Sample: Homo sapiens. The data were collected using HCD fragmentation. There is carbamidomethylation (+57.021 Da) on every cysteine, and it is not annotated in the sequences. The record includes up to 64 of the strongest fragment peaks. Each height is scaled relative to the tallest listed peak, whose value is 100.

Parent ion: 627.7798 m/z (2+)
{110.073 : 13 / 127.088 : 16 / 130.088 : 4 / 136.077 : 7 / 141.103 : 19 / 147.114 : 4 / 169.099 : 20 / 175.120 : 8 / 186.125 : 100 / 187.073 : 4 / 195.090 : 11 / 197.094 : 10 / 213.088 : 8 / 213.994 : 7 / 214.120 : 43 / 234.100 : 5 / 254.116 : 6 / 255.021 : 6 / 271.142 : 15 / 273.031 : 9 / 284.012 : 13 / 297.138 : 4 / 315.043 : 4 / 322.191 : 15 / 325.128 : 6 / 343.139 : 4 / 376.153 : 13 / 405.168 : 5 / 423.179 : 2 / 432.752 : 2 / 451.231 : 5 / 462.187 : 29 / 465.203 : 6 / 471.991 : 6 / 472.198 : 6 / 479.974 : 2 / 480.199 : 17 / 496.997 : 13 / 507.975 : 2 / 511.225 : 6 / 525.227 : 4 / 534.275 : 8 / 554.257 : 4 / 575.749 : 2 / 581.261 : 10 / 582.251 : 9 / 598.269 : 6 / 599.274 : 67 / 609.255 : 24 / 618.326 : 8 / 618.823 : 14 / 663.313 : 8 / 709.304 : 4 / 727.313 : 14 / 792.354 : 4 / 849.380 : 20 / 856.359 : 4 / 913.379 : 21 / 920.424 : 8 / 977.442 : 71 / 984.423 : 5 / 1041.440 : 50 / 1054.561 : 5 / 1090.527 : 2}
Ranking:
  NVGAGEEM[Oxidation]EFR: 99%
Modified residues: oxidation on M8; Calculated monoisotopic mass: 1253.5347 Da; Mass error: +8.3 ppm; Bonds covered: 9 of 10; Precursor neutral mass: 1253.545 Da
Interpreted peaks:
175.120	y1+
186.125	a2+
197.094	b2-NH3+
214.120	b2+
254.116	b3-NH3+
271.142	b3+
322.191	y2+
451.231	y3+
534.275	y4-CH4SO+
598.269	y4+
663.313	y5-CH4SO+
709.304	y5-H2O+
727.313	y5+
792.354	y6-CH4SO+
849.380	y7-CH4SO+
856.359	y6+
913.379	y7+
920.424	y8-CH4SO+
977.442	y9-CH4SO+
984.423	y8+
1041.440	y9+